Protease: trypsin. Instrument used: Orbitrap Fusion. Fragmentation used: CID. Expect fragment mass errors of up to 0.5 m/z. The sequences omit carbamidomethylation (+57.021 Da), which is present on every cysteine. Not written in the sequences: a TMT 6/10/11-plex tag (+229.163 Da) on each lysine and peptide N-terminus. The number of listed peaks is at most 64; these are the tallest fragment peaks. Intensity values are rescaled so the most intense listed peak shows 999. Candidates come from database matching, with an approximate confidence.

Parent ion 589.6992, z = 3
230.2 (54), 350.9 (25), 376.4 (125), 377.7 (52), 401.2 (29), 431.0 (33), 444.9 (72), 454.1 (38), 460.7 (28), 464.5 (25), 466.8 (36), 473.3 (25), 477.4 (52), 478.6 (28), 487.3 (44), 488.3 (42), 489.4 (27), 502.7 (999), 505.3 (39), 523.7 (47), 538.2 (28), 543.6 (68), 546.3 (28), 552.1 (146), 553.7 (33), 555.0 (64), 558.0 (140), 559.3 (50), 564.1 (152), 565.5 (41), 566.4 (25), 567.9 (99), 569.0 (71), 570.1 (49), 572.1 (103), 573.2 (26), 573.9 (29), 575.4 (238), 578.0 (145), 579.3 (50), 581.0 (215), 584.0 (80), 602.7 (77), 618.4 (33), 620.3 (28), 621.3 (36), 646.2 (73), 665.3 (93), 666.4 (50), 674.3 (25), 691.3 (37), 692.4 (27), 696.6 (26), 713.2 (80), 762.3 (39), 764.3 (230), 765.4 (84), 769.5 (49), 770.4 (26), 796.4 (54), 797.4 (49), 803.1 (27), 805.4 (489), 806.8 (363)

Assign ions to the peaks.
[(376.4, "y1 +K"), (564.1, "y3 +ST"), (665.3, "y4 +T"), (764.3, "y5 +V"), (713.2, "y9²⁺"), (502.7, "b5²⁺"), (552.1, "b6²⁺ +V"), (584.0, "precursor-H2O³⁺"), (666.4, "y4 13C"), (765.4, "y5 13C")]

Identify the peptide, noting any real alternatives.
IKTSDVTSTK (99%)

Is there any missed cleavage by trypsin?
After K2; 1 in total.

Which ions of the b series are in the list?
b5 and b6.